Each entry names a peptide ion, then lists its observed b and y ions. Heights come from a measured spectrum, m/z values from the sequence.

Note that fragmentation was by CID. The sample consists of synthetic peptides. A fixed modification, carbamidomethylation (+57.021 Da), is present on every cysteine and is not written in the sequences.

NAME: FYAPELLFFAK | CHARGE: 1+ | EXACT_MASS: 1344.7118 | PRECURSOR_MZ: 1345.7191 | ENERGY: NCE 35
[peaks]
479.229(0.03) [b4]
512.287(0.26) [y4]
608.271(0.06) [b5]
625.371(0.17) [y5]
721.356(0.13) [b6]
738.455(0.26) [y6]
834.440(0.29) [b7]
867.497(0.02) [y7]
964.550(1.00) [y8]
981.508(0.37) [b8]
1035.587(0.42) [y9]
1128.576(0.33) [b9]
1198.651(0.03) [y10]
1199.614(0.20) [b10]
$$$$

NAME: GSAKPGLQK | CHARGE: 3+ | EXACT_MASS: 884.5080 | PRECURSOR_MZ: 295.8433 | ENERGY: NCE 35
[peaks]
138.089(0.01) [y2++]
145.061(0.14) [b2]
147.113(0.01) [y1]
172.600(0.01) [b4++]
194.631(0.01) [y3++]
223.142(0.01) [y4++]
271.668(0.01) [y5++]
275.171(0.02) [y2]
306.179(0.01) [b7++]
335.716(0.05) [y6++]
344.193(0.01) [b4]
371.235(1.00) [y7++]
388.255(0.01) [y3]
414.751(0.05) [y8++]
441.246(0.01) [b5]
445.277(0.01) [y4]
498.267(0.01) [b6]
542.330(0.03) [y5]
$$$$

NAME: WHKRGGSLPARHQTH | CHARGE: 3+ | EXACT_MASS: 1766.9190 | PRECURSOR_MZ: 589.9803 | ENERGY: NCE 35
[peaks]
193.095(0.01) [y3++]
226.624(0.01) [b3++]
257.124(0.08) [y2]
304.674(0.01) [b4++]
324.146(0.22) [b2]
361.696(0.01) [b6++]
375.194(0.03) [y6++]
405.212(0.03) [b7++]
423.720(0.54) [y7++]
461.754(0.48) [b8++]
480.262(0.04) [y8++]
510.280(0.07) [b9++]
522.242(0.16) [y4]
523.778(0.19) [y9++]
545.799(0.07) [b10++]
580.800(0.15) [y11++]
608.342(0.03) [b4]
623.849(0.21) [b11++]
658.850(0.09) [y12++]
665.363(0.01) [b5]
678.343(0.06) [y5]
692.379(0.21) [b12++]
722.898(0.57) [y13++]
749.380(0.10) [y6]
756.408(0.93) [b13++]
791.427(0.16) [y14++]
806.932(1.00) [b14++]
809.417(0.02) [b7]
846.433(0.45) [y7]
922.501(0.29) [b8]
959.517(0.01) [y8]
1160.592(0.01) [y11]
1246.692(0.01) [b11]
$$$$

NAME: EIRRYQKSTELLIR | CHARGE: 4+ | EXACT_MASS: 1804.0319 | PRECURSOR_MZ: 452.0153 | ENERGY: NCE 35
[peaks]
144.605(0.01) [y2++]
175.119(0.11) [y1]
185.784(0.01) [b4+++]
200.121(0.01) [b3++]
201.147(0.24) [y3++]
240.138(0.01) [b5+++]
243.134(0.01) [b2]
257.689(0.06) [y4++]
278.172(0.01) [b4++]
282.824(0.01) [b6+++]
288.203(0.54) [y2]
322.211(0.01) [y5++]
325.523(0.01) [b7+++]
354.533(0.02) [b8+++]
359.703(0.02) [b5++]
372.734(0.05) [y6++]
388.216(0.06) [b9+++]
399.235(0.04) [b3]
401.287(1.00) [y3]
417.575(0.03) [y10+++]
423.733(0.17) [b6++]
431.230(0.17) [b10+++]
468.925(0.29) [b11+++]
480.298(0.02) [y8++]
487.780(0.12) [b7++]
514.371(0.56) [y4]
521.642(0.02) [y12+++]
531.296(0.06) [b8++]
544.314(0.07) [b13+++]
544.327(0.07) [y9++]
555.336(0.03) [b4]
559.337(0.03) [y13+++]
581.820(0.06) [b9++]
643.414(0.09) [y5]
646.341(0.52) [b10++]
702.883(0.39) [b11++]
703.909(0.10) [y11++]
718.399(0.01) [b5]
744.461(0.01) [y6]
759.425(0.04) [b12++]
831.493(0.01) [y7]
846.458(0.01) [b6]
959.588(0.01) [y8]
$$$$

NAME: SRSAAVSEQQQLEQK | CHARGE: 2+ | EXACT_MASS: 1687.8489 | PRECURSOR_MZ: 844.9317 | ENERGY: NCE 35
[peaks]
244.140(0.01) [b2]
275.171(0.11) [y2]
330.177(0.02) [b7++]
331.172(0.04) [b3]
402.210(0.07) [b4]
404.214(0.06) [y3]
451.241(0.01) [y7++]
473.247(0.16) [b5]
517.298(0.16) [y4]
522.757(0.01) [b10++]
559.278(0.01) [y9++]
572.315(0.63) [b6]
586.786(0.07) [b11++]
643.328(0.08) [b12++]
644.331(0.02) [y11++]
645.357(0.12) [y5]
659.347(0.17) [b7]
707.850(0.08) [b13++]
771.879(0.11) [b14++]
773.415(0.12) [y6]
788.390(0.45) [b8]
801.416(0.05) [y14++]
901.474(0.15) [y7]
916.448(0.30) [b9]
1030.516(0.12) [y8]
1044.507(0.37) [b10]
1117.548(0.50) [y9]
1172.565(0.50) [b11]
1216.617(0.14) [y10]
1285.650(0.60) [b12]
1287.654(0.11) [y11]
1358.691(0.07) [y12]
1414.692(1.00) [b13]
1445.723(0.13) [y13]
1542.751(0.16) [b14]
$$$$

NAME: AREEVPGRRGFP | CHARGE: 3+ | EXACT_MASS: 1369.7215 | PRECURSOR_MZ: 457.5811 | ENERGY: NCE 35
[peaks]
179.098(0.01) [b3++]
228.146(0.03) [b2]
238.634(0.01) [y4++]
243.619(0.01) [b4++]
263.139(0.03) [y2]
293.153(0.05) [b5++]
316.685(0.01) [y5++]
320.160(0.01) [y3]
345.196(0.02) [y6++]
357.188(0.07) [b3]
370.190(0.12) [b7++]
393.722(0.09) [y7++]
443.256(1.00) [y8++]
448.241(0.59) [b8++]
476.262(0.03) [y4]
486.231(0.40) [b4]
507.778(0.12) [y9++]
526.291(0.01) [b9++]
554.802(0.02) [b10++]
572.299(0.19) [y10++]
585.299(0.16) [b5]
632.363(0.01) [y5]
650.349(0.01) [y11++]
689.384(0.01) [y6]
739.373(0.01) [b7]
786.437(0.05) [y7]
$$$$

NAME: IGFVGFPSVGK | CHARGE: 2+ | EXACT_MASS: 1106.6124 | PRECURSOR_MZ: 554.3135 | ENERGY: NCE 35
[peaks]
171.113(0.01) [b2]
204.134(0.05) [y2]
303.203(0.01) [y3]
317.682(0.01) [y6++]
318.181(0.24) [b3]
346.192(0.01) [y7++]
390.235(0.04) [y4]
395.727(0.01) [y8++]
417.250(0.22) [b4]
469.261(0.19) [y9++]
474.271(0.09) [b5]
487.287(0.28) [y5]
497.771(0.01) [y10++]
621.340(0.14) [b6]
634.356(0.19) [y6]
691.377(1.00) [y7]
718.392(0.01) [b7]
790.446(0.29) [y8]
805.424(0.01) [b8]
904.493(0.08) [b9]
937.514(0.06) [y9]
961.514(0.01) [b10]
994.536(0.08) [y10]
$$$$

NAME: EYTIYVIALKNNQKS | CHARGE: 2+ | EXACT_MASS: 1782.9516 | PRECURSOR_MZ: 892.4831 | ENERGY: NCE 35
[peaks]
293.113(0.05) [b2]
362.203(0.05) [y3]
394.161(0.10) [b3]
416.238(0.04) [y7++]
476.246(0.07) [y4]
507.245(0.07) [b4]
508.298(0.04) [y9++]
590.289(0.34) [y5]
639.364(0.23) [y11++]
670.308(0.30) [b5]
695.906(0.14) [y12++]
711.885(0.17) [b12++]
718.384(0.71) [y6]
746.430(0.31) [y13++]
769.377(0.87) [b6]
827.962(0.13) [y14++]
831.468(0.62) [y7]
882.461(0.26) [b7]
902.505(0.57) [y8]
953.498(0.26) [b8]
1015.589(1.00) [y9]
1066.582(0.17) [b9]
1114.658(0.46) [y10]
1194.677(0.03) [b10]
1277.721(0.65) [y11]
1308.720(0.11) [b11]
1390.805(0.08) [y12]
1422.763(0.11) [b12]
1491.853(0.03) [y13]
1550.821(0.14) [b13]
$$$$

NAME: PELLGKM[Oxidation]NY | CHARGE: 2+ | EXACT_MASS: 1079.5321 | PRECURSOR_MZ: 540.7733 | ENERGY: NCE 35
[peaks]
182.081(0.03) [y1]
227.103(0.74) [b2]
286.131(0.01) [y4++]
296.124(0.07) [y2]
340.187(0.87) [b3]
371.184(0.01) [y6++]
393.215(0.02) [b7++]
427.726(0.05) [y7++]
443.159(0.14) [y3]
450.236(0.26) [b8++]
453.271(0.48) [b4]
492.247(0.02) [y8++]
510.292(0.11) [b5]
571.254(0.08) [y4]
628.276(1.00) [y5]
638.387(0.13) [b6]
741.360(0.66) [y6]
785.423(0.10) [b7]
854.444(0.78) [y7]
899.466(0.08) [b8]
983.487(0.08) [y8]
$$$$

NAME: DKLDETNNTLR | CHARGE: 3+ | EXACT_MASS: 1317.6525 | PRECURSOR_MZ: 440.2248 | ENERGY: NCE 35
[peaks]
175.119(0.17) [y1]
179.110(0.02) [b3++]
195.129(0.03) [y3++]
244.129(0.22) [b2]
252.150(0.18) [y4++]
288.203(0.44) [y2]
301.145(0.17) [b5++]
309.172(0.38) [y5++]
351.669(0.60) [b6++]
357.213(0.17) [b3]
359.696(0.48) [y6++]
389.251(0.60) [y3]
408.690(1.00) [b7++]
424.217(0.26) [y7++]
465.712(0.46) [b8++]
472.240(0.38) [b4]
481.731(0.20) [y8++]
503.294(0.93) [y4]
516.236(0.54) [b9++]
538.273(0.32) [y9++]
572.778(0.13) [b10++]
601.283(0.53) [b5]
602.320(0.43) [y10++]
617.337(0.50) [y5]
702.330(0.30) [b6]
718.384(0.05) [y6]
816.373(0.14) [b7]
847.427(0.01) [y7]
930.416(0.01) [b8]
1031.464(0.01) [b9]
$$$$

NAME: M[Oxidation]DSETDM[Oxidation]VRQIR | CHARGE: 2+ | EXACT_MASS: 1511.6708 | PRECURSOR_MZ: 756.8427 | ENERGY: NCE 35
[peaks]
263.070(0.01) [b2]
288.203(0.01) [y2]
350.102(0.01) [b3]
409.737(0.20) [y6++]
416.262(0.04) [y3]
467.250(0.01) [y7++]
479.144(0.01) [b4]
517.774(0.11) [y8++]
549.216(0.01) [b9++]
572.363(0.02) [y4]
580.192(0.02) [b5]
613.245(0.01) [b10++]
625.812(1.00) [y10++]
669.787(0.02) [b11++]
671.431(0.01) [y5]
695.219(0.13) [b6]
818.466(0.12) [y6]
933.493(0.01) [y7]
941.323(0.01) [b8]
1034.541(0.01) [y8]
1097.424(0.02) [b9]
1163.584(0.01) [y9]
1225.482(0.01) [b10]
1338.566(0.03) [b11]
1365.643(0.01) [y11]
$$$$

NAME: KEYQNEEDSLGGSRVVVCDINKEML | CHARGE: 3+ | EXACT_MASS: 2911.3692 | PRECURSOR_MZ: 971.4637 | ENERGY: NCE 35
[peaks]
275.137(0.01) [b4++]
317.665(0.01) [y5++]
332.158(0.01) [b5++]
374.207(0.02) [y6++]
392.185(0.01) [y3]
421.208(0.04) [b3]
461.201(0.01) [b7++]
520.280(0.07) [y4]
549.267(0.02) [b4]
561.270(0.01) [y9++]
562.231(0.01) [b9++]
634.323(0.06) [y5]
647.283(0.03) [b11++]
660.339(0.01) [y11++]
663.310(0.04) [b5]
719.310(0.02) [b13++]
738.389(0.05) [y12++]
747.407(0.16) [y6]
781.905(0.02) [y13++]
792.352(0.08) [b6]
797.361(0.11) [b14++]
810.416(0.06) [y14++]
838.927(0.14) [y15++]
846.895(0.28) [b15++]
862.434(0.09) [y7]
895.469(0.12) [y16++]
896.429(0.38) [b16++]
921.395(0.21) [b7]
938.985(0.73) [y17++]
945.963(0.55) [b17++]
996.498(0.10) [y18++]
1022.465(0.08) [y8]
1025.979(0.14) [b18++]
1036.422(0.35) [b8]
1061.019(0.07) [y19++]
1083.492(1.00) [b19++]
1121.533(0.11) [y9]
1123.454(0.05) [b9]
1125.541(0.05) [y20++]
1140.034(0.67) [b20++]
1182.562(0.26) [y21++]
1197.056(0.79) [b21++]
1220.601(0.05) [y10]
1236.538(0.07) [b10]
1246.591(0.05) [y22++]
1261.103(0.38) [b22++]
1293.559(0.05) [b11]
1319.670(0.09) [y11]
1325.624(0.06) [b23++]
1328.123(0.39) [y23++]
1350.581(0.02) [b12]
1391.145(0.02) [b24++]
1392.644(0.44) [y24++]
1437.613(0.01) [b13]
1562.803(0.01) [y13]
1593.714(0.02) [b14]
1619.824(0.01) [y14]
1676.846(0.02) [y15]
1876.962(0.01) [y17]
1991.989(0.01) [y18]
$$$$

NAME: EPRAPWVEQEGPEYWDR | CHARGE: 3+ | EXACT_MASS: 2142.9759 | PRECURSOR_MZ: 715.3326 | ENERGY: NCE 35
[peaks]
227.103(0.03) [b2]
276.150(0.01) [b5++]
290.146(0.07) [y2]
320.148(0.01) [y4++]
369.190(0.05) [b6++]
383.204(0.02) [b3]
418.724(0.05) [b7++]
433.196(0.36) [y6++]
454.241(0.04) [b4]
461.706(0.20) [y7++]
476.225(0.28) [y3]
483.246(0.07) [b8++]
526.228(0.07) [y8++]
547.275(0.11) [b9++]
551.294(0.02) [b5]
590.257(0.18) [y9++]
611.796(0.51) [b10++]
639.289(0.24) [y4]
640.307(0.56) [b11++]
654.778(0.13) [y10++]
688.833(0.05) [b12++]
737.373(0.05) [b6]
753.355(0.10) [b13++]
768.331(0.06) [y5]
797.352(0.02) [y12++]
834.886(0.22) [b14++]
836.441(0.16) [b7]
845.878(0.04) [y13++]
865.384(0.59) [y6]
881.397(0.03) [y14++]
922.405(1.00) [y7]
927.926(0.09) [b15++]
959.448(0.10) [y15++]
965.484(0.09) [b8]
985.439(0.06) [b16++]
1051.448(0.28) [y8]
1093.542(0.04) [b9]
1179.506(0.08) [y9]
1222.585(0.05) [b10]
1279.607(0.07) [b11]
1308.549(0.04) [y10]
1407.618(0.01) [y11]
1505.702(0.01) [b13]
1593.697(0.01) [y12]
$$$$